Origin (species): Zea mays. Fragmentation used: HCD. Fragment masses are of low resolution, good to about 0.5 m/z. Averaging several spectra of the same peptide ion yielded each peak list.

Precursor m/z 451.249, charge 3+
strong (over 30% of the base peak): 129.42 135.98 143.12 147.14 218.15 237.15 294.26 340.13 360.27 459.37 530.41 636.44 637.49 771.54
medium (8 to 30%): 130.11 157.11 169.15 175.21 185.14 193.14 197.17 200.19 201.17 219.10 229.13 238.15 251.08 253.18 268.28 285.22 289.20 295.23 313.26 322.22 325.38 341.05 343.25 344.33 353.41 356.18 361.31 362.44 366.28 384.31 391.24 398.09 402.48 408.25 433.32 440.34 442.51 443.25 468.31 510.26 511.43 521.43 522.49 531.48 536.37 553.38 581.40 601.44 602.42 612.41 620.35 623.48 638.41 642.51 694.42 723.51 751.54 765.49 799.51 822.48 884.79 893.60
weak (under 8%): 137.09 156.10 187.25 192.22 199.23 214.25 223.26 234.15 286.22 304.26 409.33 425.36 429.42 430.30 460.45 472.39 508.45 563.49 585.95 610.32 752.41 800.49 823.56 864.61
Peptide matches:
1. GASDHLGLAAVAAAK - 0.99
Modified residues: none; Formula: C58H98N18O19; Share of listed intensity explained: 33%; Order not fixed by the main ion series: G1-A2, S3-D4, G7-L8
Ions assigned: 147.14 (y1) | 218.15 (y2) | 289.20 (y3) | 360.27 (y4) | 459.37 (y5) | 530.41 (y6) | 601.44 (y7) | 771.54 (y9) | 511.43 (y11++) | 612.41 (y13++) | 468.31 (b5) | 581.40 (b6) | 822.48 (b9) | 893.60 (b10) | 130.11 (y1-NH3) | 200.19 (y2-H2O) | 201.17 (y2-NH3) | 343.25 (y4-NH3) | 620.35 (b7-H2O) | 553.38 (a6) | 361.31 (y4 isotope) | 460.45 (y5 isotope) | 531.48 (y6 isotope) | 602.42 (y7 isotope) | 823.56 (b9 isotope)